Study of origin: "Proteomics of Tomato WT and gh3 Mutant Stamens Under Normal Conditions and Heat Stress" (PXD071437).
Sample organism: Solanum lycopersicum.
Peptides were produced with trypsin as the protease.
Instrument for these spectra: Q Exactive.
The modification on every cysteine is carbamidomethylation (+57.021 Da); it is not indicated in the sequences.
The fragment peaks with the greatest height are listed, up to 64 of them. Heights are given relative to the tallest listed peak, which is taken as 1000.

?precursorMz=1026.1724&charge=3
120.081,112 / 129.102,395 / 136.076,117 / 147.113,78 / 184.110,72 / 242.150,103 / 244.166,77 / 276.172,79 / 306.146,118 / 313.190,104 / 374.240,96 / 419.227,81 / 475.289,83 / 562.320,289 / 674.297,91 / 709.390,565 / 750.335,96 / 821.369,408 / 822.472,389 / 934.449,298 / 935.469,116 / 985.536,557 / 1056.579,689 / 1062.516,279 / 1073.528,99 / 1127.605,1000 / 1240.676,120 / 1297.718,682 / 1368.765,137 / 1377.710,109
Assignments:
120.081 → imm(F)
129.102 → y1-H2O
136.076 → imm(Y)
147.113 → y1
242.150 → internal IQ
276.172 → b2
306.146 → internal AAY
313.190 → internal AIQ
374.240 → y3
419.227 → internal LAAY
475.289 → y4
562.320 → y5
709.390 → y6
750.335 → b6
821.369 → b7
822.472 → y7
934.449 → b8
985.536 → y8
1056.579 → y9
1062.516 → b9
1127.605 → y10
1297.718 → y12
1368.765 → y13
Likeliest peptide: FKTDEEAIQMANDTNAGLAAYIFSTNIK (99%)
Modifications: none
Theoretical neutral mass: 3075.4859 Da
Precursor error: +3.1 ppm
Matched intensity: 91%
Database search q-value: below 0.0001
From protein: Succinate-semialdehyde dehydrogenase (LeSSADH, B1Q3F8)
Species: Solanum lycopersicum
Residues the ladder does not order: F1-K2, T3-E6, M10-N15, G17-L18, N26-I27